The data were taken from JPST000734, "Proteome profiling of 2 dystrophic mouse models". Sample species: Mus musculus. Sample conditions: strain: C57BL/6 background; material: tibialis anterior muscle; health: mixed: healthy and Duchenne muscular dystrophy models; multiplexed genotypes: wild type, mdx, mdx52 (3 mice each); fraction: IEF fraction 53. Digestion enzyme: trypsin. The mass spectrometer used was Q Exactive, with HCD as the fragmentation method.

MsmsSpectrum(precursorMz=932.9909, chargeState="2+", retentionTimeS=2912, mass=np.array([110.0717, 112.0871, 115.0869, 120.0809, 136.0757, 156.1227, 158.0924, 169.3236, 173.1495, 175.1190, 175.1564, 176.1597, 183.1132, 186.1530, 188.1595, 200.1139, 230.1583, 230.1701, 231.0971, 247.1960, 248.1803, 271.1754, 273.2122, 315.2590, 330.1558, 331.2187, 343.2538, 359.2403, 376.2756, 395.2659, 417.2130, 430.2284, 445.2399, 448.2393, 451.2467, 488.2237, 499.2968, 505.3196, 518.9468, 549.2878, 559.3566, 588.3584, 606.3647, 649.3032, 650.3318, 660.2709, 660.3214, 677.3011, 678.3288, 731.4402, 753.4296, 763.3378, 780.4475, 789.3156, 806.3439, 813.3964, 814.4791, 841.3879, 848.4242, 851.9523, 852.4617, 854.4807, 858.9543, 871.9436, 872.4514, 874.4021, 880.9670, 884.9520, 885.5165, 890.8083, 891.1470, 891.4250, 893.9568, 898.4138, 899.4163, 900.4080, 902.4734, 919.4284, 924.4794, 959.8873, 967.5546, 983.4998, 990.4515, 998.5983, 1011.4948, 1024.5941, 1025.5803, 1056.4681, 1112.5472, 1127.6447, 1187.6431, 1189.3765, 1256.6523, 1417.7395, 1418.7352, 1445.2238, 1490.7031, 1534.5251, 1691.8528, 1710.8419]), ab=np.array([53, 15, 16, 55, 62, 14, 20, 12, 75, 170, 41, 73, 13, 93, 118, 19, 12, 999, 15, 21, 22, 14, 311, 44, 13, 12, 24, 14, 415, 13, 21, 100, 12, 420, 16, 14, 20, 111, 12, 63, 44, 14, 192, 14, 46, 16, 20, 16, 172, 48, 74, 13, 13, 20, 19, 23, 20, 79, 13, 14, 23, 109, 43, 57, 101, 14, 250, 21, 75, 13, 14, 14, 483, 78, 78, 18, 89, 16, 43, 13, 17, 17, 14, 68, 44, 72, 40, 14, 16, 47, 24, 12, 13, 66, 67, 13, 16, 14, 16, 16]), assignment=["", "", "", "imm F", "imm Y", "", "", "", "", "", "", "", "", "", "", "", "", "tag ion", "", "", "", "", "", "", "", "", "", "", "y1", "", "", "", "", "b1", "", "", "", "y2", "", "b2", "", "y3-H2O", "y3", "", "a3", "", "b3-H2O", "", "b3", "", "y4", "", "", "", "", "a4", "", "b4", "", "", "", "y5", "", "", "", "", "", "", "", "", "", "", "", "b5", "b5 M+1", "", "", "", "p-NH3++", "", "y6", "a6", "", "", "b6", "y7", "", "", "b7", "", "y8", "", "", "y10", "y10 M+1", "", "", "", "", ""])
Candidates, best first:
* (tmt)-W(diox)TEYGLTFTEK(tmt) (confidence 90%)
Modified residues: a TMT 6/10/11-plex tag on the N-terminus, dioxidation on W1 and a TMT 6/10/11-plex tag on K11; Elemental formula: C81[13C]8H131N15[15N]2O26; Calculated mass: 1863.9660 Da; Mass error: +0.7 ppm; Share of listed intensity explained: 51%; Backbone bonds with an ion: 10 of 10; Taxon: Mus musculus; Observed mass: 1863.967 Da; Residues whose order the peaks leave open: none